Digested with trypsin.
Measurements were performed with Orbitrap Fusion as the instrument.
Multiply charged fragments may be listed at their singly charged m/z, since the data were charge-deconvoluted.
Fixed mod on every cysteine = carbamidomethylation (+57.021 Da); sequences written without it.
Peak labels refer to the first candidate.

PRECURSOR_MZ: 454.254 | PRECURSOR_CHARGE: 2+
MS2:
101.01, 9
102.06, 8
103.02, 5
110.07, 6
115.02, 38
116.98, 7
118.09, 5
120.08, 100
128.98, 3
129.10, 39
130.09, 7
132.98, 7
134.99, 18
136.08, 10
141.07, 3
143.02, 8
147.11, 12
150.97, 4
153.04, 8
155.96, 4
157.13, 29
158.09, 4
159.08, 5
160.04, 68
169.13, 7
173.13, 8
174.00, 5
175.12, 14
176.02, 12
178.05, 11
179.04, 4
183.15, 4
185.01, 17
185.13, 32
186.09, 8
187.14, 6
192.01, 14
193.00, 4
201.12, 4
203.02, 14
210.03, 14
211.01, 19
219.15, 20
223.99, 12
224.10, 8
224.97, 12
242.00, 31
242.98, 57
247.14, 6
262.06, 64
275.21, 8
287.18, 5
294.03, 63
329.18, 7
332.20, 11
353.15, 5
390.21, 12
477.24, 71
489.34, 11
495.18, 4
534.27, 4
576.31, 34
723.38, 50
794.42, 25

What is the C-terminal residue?
The residue is arginine (R).

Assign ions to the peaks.
mz,ion
120.08,imm(F)
157.13,a2
158.09,y1-NH3
175.12,y1
185.13,b2
332.20,b3
390.21,y4
477.24,y5
576.31,y6
723.38,y7
794.42,y8

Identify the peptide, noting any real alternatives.
  IAFVSGASR (99%)

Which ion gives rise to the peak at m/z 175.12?
mz=175.12; ion=y1; description=the last residue (R), charge 1+

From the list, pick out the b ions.
b2 and b3.